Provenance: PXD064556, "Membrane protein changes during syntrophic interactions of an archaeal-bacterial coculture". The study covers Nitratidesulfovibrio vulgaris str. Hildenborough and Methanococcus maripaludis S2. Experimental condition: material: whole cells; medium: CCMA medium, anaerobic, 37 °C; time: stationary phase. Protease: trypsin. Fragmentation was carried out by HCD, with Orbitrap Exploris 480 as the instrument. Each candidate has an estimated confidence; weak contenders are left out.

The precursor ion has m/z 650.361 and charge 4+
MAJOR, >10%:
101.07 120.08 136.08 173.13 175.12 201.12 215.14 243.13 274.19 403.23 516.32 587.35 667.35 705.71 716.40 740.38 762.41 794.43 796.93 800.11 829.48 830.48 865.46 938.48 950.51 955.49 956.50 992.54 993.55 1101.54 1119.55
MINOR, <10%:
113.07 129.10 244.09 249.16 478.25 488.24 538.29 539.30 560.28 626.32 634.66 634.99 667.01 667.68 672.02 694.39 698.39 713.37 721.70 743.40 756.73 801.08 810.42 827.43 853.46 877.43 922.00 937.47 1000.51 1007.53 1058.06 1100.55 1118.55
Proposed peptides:
1) TVLGLTNGLHLGNLNALRDWGHAR (near certain)
Mods: none
Chemical formula: C114H184N38O32
Intensity explained: 32%
Bond coverage: 12 of 23
Taxon: Nitratidesulfovibrio vulgaris
Observed mass: 2597.415 Da
Residues whose order the peaks leave open: T1-V2, G12-D19, W20-A23
Fragment matches: 173.13 a2; 175.12 y1; 201.12 b2; 626.32 y5; 672.02 y18+++; 705.71 y19+++; 740.38 y13++; 743.40 y20+++; 762.41 y21+++; 796.93 y14++; 800.11 y22+++; 865.46 y15++; 922.00 y16++; 950.51 y17++; 1007.53 y18++; 1058.06 y19++
Probable co-eluting peptide: ELNKAGVDQYIEALEVR (3+, m/z 649.68): 243.13 b2; 274.19 y2; 403.23 y3; 516.32 y4; 587.35 y5; 716.40 y6; 827.43 b8; 829.48 y7; 955.49 b9; 992.54 y8; 1118.55 b10